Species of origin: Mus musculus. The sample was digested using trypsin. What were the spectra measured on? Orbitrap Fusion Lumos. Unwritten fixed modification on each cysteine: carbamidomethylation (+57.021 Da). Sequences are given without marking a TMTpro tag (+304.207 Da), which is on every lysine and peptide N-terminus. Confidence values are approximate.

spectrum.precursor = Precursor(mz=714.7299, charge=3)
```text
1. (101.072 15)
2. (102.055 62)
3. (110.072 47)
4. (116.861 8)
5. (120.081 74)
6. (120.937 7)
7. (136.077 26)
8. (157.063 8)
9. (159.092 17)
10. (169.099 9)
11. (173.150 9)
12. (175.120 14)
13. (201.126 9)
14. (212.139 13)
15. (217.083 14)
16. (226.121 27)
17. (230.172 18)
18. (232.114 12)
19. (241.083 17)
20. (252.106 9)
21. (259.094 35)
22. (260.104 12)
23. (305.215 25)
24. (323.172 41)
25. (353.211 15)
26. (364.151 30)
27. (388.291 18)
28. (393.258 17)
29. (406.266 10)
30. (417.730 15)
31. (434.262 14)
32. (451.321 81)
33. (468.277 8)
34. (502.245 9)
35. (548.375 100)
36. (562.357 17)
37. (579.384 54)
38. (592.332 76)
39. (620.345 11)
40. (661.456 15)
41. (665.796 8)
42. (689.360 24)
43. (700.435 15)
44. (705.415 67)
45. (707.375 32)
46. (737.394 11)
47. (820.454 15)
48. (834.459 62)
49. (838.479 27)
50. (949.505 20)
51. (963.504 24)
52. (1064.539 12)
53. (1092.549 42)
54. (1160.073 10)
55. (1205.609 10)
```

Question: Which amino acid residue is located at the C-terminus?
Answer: The residue is lysine (K).

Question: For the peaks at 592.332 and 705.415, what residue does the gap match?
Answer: The gap equals 113.083 and corresponds to leucine or isoleucine (L/I), which has a residue mass of 113.084.

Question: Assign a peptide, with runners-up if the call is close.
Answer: TADLEEELVCVQK (99%)

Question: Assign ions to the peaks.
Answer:
  101.072 imm. Q
  102.055 imm. E
  305.215 intact tag
  406.266 b1
  451.321 y1
  562.357 y2-NH3
  579.384 y2
  592.332 b3
  705.415 b4
  834.459 b5
  838.479 y4
  963.504 b6
  1092.549 b7

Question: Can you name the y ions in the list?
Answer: y1, y2 and y4.